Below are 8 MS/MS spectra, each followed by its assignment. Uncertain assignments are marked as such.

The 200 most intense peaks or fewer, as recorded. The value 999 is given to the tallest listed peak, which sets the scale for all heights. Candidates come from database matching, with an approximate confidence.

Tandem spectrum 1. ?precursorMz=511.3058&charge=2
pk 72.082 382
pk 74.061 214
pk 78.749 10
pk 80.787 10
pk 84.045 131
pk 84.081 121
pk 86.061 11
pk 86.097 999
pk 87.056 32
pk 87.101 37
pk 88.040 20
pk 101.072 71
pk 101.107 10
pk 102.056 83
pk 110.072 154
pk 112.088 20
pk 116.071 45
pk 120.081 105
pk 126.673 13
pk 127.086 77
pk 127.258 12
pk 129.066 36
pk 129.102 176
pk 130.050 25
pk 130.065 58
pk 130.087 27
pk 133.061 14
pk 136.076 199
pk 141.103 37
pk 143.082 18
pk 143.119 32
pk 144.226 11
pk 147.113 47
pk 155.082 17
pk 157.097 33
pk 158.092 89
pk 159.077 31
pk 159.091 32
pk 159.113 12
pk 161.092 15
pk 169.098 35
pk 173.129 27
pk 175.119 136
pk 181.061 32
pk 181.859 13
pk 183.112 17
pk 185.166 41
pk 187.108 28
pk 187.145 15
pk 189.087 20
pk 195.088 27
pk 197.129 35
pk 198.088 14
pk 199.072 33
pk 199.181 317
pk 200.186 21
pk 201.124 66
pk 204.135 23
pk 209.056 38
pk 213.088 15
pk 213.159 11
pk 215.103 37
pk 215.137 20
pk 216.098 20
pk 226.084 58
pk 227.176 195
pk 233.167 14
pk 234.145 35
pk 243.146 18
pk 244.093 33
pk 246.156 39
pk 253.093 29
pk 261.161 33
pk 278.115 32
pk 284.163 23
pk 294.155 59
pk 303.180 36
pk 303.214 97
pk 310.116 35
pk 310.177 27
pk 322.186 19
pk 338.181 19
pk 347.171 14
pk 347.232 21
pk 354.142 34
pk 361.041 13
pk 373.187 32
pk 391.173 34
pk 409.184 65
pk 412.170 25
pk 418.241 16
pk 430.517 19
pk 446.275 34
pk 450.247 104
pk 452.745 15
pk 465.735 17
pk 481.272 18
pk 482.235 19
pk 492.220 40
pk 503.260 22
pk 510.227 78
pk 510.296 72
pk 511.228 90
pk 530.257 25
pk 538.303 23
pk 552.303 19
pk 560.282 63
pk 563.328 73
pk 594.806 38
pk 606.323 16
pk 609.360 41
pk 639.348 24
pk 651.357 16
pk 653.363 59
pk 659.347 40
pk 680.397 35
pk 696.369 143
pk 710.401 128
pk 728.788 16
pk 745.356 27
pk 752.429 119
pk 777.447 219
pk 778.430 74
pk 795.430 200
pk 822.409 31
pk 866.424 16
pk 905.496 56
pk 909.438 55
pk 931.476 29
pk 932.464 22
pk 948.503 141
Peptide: LLVGTGK[Carbamyl]YK, 75% or other, 25%
Measured neutral mass: 1020.597 Da
Ion assignments: y1 at 147.11, y2 at 310.18, y4 at 538.30, y5 at 639.35, y6 at 696.37, y7 at 795.43, b2 at 227.18, y1-H2O at 129.10, y1-NH3 at 130.09, a2 at 199.18, internal GTG-H2O at 198.09, internal GTG at 216.10, imm. V at 72.08, imm. T at 74.06, imm. K-NH3 at 84.08, imm. L/I at 86.10, imm. K at 101.11, imm. Y at 136.08, imm. L/I 13C at 87.10, a2 13C at 200.19

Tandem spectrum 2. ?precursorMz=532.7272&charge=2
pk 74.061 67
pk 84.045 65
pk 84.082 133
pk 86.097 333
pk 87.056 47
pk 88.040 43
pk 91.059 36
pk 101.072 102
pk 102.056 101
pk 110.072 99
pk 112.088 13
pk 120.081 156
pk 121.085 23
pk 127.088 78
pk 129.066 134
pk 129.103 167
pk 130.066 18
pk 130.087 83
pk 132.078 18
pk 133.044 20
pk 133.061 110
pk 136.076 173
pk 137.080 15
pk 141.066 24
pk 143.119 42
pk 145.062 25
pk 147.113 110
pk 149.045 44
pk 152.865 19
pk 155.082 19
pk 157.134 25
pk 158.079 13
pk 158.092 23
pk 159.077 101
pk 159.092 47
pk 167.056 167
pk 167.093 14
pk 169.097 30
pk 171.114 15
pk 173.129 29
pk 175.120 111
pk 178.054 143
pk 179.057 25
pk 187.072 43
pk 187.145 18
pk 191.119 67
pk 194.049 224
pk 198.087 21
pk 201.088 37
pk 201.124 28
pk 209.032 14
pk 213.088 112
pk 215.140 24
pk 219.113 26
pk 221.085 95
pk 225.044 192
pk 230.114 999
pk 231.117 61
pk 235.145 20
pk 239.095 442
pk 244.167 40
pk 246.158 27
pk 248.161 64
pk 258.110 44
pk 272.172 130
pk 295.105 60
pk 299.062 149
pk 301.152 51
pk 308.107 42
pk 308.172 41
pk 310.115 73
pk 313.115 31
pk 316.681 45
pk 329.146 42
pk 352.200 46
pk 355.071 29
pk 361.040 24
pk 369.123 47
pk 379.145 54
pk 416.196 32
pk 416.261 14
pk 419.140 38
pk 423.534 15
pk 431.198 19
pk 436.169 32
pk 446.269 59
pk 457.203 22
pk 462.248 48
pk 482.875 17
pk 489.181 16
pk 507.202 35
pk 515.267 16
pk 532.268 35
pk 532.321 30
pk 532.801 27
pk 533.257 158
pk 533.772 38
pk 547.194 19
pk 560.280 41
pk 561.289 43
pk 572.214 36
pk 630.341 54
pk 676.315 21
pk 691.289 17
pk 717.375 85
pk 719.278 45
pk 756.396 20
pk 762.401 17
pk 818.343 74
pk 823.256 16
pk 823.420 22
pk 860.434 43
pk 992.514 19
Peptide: GAEAQC[Carbamidomethyl]FAPN, 99%
Intensity explained: 30%
Measured neutral mass: 1063.440 Da
Peptide ends: one end was not made by the enzyme
Ion assignments: y1 at 133.06, y2 at 230.11, y3 at 301.15, b2 at 129.07, b3 at 258.11, b4 at 329.15, b5 at 457.20, y2-NH3 at 213.09, y4-NH3 at 431.20, y6-NH3 at 719.28, a2 at 101.07, internal C[Carbamidomethyl]FA at 379.15, internal QC[Carbamidomethyl]F at 436.17, internal EAQC[Carbamidomethyl] at 489.18, internal AQC[Carbamidomethyl]F at 507.20, imm. E-H2O at 84.05, imm. N at 87.06, imm. E at 102.06, imm. F at 120.08, imm. C(cam) at 133.04, imm. F 13C at 121.09, y2 13C at 231.12

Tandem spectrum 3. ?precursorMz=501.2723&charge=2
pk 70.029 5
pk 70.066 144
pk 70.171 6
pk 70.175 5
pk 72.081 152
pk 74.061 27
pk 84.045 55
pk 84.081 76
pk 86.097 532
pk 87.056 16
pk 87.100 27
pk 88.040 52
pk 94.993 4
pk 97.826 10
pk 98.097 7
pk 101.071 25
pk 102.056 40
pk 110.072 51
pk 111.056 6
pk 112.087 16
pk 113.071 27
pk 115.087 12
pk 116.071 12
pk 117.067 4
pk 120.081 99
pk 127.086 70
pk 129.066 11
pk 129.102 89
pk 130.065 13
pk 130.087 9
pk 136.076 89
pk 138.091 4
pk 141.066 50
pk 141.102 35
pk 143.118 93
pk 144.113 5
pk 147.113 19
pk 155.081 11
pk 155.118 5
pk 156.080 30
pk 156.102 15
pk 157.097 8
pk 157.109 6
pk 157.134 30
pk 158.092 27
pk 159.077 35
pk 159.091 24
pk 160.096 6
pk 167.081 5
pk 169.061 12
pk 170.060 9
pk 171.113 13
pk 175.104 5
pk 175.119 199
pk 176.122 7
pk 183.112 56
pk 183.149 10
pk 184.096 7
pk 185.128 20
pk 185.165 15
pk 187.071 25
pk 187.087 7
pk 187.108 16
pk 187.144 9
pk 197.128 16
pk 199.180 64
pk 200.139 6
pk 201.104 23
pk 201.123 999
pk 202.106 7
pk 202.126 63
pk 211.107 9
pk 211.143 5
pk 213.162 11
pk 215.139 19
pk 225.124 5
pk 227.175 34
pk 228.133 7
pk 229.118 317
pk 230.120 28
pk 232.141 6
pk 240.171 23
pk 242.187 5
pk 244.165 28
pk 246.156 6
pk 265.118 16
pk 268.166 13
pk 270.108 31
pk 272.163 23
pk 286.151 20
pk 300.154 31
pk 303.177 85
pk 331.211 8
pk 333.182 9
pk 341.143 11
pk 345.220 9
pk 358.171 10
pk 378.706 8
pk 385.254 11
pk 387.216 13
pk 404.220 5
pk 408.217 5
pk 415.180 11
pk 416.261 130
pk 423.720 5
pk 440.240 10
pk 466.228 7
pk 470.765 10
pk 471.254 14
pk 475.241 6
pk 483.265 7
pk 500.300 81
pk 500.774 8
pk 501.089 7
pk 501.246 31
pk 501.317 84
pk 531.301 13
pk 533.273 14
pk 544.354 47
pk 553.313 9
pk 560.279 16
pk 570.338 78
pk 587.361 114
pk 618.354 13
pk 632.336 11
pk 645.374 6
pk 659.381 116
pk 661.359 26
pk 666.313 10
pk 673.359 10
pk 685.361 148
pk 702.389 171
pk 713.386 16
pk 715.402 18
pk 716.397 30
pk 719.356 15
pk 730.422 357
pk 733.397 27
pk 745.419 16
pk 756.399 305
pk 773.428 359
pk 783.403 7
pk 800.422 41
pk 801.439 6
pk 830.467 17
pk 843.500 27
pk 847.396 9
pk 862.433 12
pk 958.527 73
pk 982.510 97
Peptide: DLADK[Carbamyl]LQR, 90%
Intensity explained: 56%
Measured neutral mass: 1000.530 Da
Ion assignments: y1 at 175.12, y2 at 303.18, y3 at 416.26, y4 at 587.36, y5 at 702.39, y6 at 773.43, y6++ at 387.22, b2 at 229.12, b3 at 300.15, b4 at 415.18, y1-H2O at 157.11, y1-NH3 at 158.09, y2-NH3 at 286.15, y4-NH3 at 570.34, y5-NH3 at 685.36, y6-NH3 at 756.40, y6-NH3++ at 378.71, b2-H2O at 211.11, a1 at 88.04, a2 at 201.12, a3 at 272.16, internal LA-CO at 157.13, internal AD-CO at 159.08, internal LA at 185.13, internal AD at 187.07, internal ADK[Carbamyl] at 358.17, internal LADK[Carbamyl] at 471.25, imm. Q-NH3 at 84.05, imm. L/I at 86.10, imm. Q at 101.07, imm. R-NH3 at 112.09, imm. L/I 13C at 87.10, y1 13C at 176.12, a2 13C at 202.13, b2 13C at 230.12

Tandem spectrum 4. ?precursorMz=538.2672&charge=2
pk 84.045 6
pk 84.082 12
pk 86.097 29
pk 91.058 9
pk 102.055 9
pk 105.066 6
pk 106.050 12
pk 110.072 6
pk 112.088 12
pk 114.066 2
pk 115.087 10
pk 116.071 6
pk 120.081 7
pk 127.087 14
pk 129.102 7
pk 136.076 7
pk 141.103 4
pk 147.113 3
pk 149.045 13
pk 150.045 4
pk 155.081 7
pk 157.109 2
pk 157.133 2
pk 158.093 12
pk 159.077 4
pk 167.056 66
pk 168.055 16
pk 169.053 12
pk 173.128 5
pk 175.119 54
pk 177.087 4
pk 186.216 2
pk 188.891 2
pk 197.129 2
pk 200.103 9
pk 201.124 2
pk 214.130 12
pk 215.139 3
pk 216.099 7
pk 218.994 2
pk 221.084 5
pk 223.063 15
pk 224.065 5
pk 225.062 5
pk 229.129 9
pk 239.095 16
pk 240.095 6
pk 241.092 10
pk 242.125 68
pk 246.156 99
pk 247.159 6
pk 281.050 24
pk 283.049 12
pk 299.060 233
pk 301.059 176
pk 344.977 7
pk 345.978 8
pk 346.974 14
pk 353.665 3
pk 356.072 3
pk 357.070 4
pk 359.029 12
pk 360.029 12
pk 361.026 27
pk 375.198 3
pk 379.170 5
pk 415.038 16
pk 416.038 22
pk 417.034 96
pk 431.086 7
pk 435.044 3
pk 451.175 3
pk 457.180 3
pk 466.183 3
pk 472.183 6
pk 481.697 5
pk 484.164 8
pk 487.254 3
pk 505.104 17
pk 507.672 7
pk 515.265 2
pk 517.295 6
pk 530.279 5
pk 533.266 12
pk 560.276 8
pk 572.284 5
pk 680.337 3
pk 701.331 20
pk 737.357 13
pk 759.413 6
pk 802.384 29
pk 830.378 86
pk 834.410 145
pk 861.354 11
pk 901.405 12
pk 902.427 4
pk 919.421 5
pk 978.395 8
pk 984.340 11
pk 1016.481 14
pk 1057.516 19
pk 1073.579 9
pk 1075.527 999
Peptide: [Formyl]-GRPGFSAEAR, 80% or other, 20%
Measured neutral mass: 1074.520 Da
Ion assignments: y1 at 175.12, y2 at 246.16, y3 at 375.20, y5 at 533.27, y6 at 680.34, y7 at 737.36, y8 at 834.41, b2 at 242.13, b7 at 701.33, b8 at 830.38, y1-H2O at 157.11, y1-NH3 at 158.09, y2-NH3 at 229.13, b4-NH3 at 379.17, a2 at 214.13, a8 at 802.38, parent at 1075.53, imm. E-H2O at 84.05, imm. E at 102.06, imm. R-NH3 at 112.09, imm. F at 120.08, y2 13C at 247.16

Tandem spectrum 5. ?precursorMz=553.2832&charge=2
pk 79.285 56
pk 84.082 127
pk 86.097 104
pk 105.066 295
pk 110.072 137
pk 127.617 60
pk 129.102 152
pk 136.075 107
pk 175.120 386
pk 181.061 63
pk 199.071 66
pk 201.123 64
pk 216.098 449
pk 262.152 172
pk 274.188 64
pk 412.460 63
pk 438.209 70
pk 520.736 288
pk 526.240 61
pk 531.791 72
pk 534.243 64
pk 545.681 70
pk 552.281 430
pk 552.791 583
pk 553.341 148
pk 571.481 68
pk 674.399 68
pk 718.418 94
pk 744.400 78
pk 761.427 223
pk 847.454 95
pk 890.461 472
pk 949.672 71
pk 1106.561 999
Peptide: SQESSQK[Carbamyl]LR, 80% or other, 20%
Measured neutral mass: 1104.552 Da
Ion assignments: y1 at 175.12, y5 at 674.40, y6 at 761.43, y7 at 890.46, b2 at 216.10, y6-NH3 at 744.40, b2-NH3 at 199.07, imm. L/I at 86.10

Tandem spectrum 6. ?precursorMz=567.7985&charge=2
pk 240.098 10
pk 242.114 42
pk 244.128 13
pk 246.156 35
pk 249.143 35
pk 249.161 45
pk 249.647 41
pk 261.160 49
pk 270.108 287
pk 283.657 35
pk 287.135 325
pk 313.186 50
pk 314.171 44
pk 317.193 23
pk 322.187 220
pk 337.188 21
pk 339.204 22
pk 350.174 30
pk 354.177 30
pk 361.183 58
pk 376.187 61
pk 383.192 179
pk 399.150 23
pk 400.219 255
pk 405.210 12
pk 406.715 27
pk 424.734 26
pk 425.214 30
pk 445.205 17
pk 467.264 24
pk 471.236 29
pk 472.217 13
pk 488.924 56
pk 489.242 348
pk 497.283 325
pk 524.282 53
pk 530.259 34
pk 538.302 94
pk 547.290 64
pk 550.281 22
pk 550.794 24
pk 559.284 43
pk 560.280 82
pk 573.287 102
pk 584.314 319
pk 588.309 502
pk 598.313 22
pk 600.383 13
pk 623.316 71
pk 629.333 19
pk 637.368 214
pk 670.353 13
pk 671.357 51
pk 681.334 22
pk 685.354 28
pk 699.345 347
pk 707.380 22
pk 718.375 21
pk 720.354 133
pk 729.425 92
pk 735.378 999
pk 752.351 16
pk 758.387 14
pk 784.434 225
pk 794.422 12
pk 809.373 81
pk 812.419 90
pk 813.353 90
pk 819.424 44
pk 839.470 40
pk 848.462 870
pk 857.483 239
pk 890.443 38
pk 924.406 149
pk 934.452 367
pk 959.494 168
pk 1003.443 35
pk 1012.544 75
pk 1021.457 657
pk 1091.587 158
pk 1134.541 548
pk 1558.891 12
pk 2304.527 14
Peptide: DK[Carbamyl]LFVQEGR, 90%
Intensity explained: 40%
Measured neutral mass: 1133.582 Da
Ion assignments: y3 at 361.18, y4 at 489.24, y5 at 588.31, y6 at 735.38, y7 at 848.46, y7++ at 424.73, b2 at 287.14, b3 at 400.22, b4 at 547.29, y4-H2O at 471.24, y4-NH3 at 472.22, b2-NH3 at 270.11, b3-NH3 at 383.19, b4-NH3 at 530.26, b5-NH3 at 629.33, parent-NH3++ at 559.28

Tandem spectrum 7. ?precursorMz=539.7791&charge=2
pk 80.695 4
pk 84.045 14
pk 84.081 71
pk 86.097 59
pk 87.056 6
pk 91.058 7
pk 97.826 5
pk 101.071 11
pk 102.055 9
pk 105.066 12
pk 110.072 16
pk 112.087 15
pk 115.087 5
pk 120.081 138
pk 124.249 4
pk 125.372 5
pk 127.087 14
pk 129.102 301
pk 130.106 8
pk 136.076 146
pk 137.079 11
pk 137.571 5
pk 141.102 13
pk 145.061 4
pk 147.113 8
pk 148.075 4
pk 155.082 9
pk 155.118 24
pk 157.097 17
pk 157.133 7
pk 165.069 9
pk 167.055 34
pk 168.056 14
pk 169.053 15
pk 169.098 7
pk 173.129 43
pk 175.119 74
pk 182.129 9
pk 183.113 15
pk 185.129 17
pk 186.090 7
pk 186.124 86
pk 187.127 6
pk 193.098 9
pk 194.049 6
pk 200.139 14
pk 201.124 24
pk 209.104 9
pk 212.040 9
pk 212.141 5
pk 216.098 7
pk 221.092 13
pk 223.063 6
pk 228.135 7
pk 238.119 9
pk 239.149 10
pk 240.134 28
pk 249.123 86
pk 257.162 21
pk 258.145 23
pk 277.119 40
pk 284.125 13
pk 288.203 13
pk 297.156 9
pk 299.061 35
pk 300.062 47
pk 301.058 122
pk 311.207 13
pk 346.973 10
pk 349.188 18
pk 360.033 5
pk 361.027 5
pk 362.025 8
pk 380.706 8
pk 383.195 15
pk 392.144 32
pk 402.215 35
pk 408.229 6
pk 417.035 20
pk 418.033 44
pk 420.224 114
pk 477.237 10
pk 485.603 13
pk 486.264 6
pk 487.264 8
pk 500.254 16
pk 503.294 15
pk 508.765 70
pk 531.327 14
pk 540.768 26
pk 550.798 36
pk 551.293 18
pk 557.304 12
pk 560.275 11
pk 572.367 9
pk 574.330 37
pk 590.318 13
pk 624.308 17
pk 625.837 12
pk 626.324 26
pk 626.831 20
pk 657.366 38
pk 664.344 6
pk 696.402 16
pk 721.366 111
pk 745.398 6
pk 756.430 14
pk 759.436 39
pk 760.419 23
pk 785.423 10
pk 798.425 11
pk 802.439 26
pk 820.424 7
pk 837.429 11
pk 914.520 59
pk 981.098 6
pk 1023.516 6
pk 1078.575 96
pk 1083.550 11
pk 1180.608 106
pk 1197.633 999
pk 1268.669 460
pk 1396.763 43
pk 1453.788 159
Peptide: FEDIAGK[Carbamyl]GAK, 40% or other, 60%
Measured neutral mass: 1077.544 Da
Ion assignments: y1 at 147.11, y5 at 503.29, y6 at 574.33, y8 at 802.44, b2 at 277.12, b3 at 392.14, y1-H2O at 129.10, y2-H2O at 200.14, y2-NH3 at 201.12, y3-H2O at 257.16, y3-NH3 at 258.15, y5-NH3 at 486.26, y6-NH3 at 557.30, y8-NH3 at 785.42, a2 at 249.12, imm. E-H2O at 84.05, imm. K-NH3 at 84.08, imm. L/I at 86.10, imm. E at 102.06, imm. F at 120.08, y1-H2O 13C at 130.11

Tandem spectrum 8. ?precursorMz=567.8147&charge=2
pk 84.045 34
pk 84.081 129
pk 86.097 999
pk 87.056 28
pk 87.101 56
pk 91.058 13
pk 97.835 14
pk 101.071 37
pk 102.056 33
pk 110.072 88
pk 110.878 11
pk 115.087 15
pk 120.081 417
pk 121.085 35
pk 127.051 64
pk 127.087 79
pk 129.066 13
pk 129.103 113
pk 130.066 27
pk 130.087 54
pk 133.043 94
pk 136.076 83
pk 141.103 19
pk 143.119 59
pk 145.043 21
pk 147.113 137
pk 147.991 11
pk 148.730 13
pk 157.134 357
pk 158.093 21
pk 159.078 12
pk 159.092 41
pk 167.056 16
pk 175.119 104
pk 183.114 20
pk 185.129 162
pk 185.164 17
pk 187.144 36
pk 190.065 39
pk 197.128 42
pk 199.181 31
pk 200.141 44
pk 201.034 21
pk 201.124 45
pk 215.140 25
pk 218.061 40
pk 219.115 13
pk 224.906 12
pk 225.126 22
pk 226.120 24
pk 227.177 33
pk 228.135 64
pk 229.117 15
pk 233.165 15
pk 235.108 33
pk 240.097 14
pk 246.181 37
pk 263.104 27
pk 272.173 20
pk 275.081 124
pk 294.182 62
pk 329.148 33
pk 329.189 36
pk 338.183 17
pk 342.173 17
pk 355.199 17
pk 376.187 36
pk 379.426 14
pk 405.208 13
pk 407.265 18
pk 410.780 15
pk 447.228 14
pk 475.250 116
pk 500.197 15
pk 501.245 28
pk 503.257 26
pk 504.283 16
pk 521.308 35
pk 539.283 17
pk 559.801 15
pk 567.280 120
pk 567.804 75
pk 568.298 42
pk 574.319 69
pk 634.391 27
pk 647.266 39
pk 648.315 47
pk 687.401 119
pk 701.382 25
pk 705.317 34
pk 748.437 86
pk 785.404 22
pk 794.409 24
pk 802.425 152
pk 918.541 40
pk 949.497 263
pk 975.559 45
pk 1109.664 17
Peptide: ALFDLVNDVK at M+1, 99%
Intensity explained: 58%
Measured neutral mass: 1133.615 Da (M+1 peak)
Ion assignments: y1 at 147.11, y2 at 246.18, y4 at 475.25, y5 at 574.32, y6 at 687.40, y7 at 802.43, y8 at 949.50, b2 at 185.13, b4 at 447.23, y1-H2O at 129.10, y1-NH3 at 130.09, y7-NH3 at 785.40, a2 at 157.13, internal DL-CO at 201.12, internal DL at 229.12, internal FD-CO at 235.11, internal FD at 263.10, internal VND at 329.15, internal LFD at 376.19, imm. K-NH3 at 84.08, imm. L/I at 86.10, imm. N at 87.06, imm. F at 120.08, imm. L/I 13C at 87.10, imm. F 13C at 121.09

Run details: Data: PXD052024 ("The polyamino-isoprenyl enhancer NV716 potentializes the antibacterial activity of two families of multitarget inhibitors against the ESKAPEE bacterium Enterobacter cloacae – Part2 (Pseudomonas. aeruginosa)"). Source organism: Pseudomonas aeruginosa BWHPSA046. The peptides result from digestion with trypsin. The measurements were made on Q Exactive Plus. Note that fragments of known charge are reported as if singly charged.